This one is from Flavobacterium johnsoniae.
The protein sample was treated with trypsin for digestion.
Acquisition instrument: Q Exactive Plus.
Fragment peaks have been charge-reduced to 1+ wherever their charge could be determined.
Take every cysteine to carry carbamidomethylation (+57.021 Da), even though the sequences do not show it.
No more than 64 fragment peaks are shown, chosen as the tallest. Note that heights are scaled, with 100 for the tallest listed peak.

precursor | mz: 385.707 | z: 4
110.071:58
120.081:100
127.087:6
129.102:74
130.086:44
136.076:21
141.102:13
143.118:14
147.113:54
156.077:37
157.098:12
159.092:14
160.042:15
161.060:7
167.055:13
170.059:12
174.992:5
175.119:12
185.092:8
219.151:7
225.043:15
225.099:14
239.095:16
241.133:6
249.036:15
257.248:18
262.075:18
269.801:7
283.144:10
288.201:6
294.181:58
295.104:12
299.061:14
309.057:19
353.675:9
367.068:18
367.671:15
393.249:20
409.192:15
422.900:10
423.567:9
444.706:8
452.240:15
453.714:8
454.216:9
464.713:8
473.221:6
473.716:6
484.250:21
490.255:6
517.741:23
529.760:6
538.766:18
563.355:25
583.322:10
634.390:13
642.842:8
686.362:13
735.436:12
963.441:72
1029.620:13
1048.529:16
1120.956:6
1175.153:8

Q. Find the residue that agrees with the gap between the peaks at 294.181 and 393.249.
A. Gap 99.068: valine (V), residue mass 99.068.

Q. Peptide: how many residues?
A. Residues: 14.

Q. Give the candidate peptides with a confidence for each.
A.
1) APSHFQHTAGLVFK (99%)

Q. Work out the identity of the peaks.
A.
147.113  y1
294.181  y2
393.249  y3
563.355  y5
634.390  y6
735.436  y7
642.842  y11 2+
686.362  y12 2+
490.255  y13 3+
453.714  b8 2+
517.741  b10 2+
129.102  y1-H2O
130.086  y1-NH3
444.706  b8-H2O 2+
141.102  a2
110.071  imm. H
120.081  imm. F

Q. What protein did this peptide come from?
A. Thrombospondin type 3 repeat-containing protein (SAMN05444388_109118, A0A1M5S404), residues 202 to 215; the same sequence is also encoded elsewhere (other genes: 1).

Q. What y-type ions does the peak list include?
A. y1, y2, y3, y5, y6, y7, y11, y12 and y13.

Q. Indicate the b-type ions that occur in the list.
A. b8 and b10.